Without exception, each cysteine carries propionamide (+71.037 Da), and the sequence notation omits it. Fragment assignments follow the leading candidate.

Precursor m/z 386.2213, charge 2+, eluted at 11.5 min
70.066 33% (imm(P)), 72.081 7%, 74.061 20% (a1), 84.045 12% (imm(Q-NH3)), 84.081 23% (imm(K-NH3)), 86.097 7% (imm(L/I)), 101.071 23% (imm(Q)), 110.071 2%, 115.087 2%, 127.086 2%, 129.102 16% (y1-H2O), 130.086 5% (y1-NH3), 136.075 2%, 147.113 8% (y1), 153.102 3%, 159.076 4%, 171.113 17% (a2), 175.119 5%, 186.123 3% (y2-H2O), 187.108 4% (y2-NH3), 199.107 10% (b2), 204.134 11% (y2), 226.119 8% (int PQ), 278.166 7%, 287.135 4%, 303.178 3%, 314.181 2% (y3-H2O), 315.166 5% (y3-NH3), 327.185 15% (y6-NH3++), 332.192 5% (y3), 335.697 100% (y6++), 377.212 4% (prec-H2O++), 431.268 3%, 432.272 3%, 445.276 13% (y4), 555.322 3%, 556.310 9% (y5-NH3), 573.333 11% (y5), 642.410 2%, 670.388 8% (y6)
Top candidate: TPQLQGK (very strong)
Modifications: none
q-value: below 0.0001
Source protein: Monofunctional C1-tetrahydrofolate synthase, mitochondrial (MTHFD1L, Q0VCR7)
Measured neutral mass: 770.428 Da
Residues whose order the peaks leave open: none

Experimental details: In terms of species, the sample is from Bos taurus. Proteins were digested with trypsin. For these measurements the instrument was Q Exactive HF.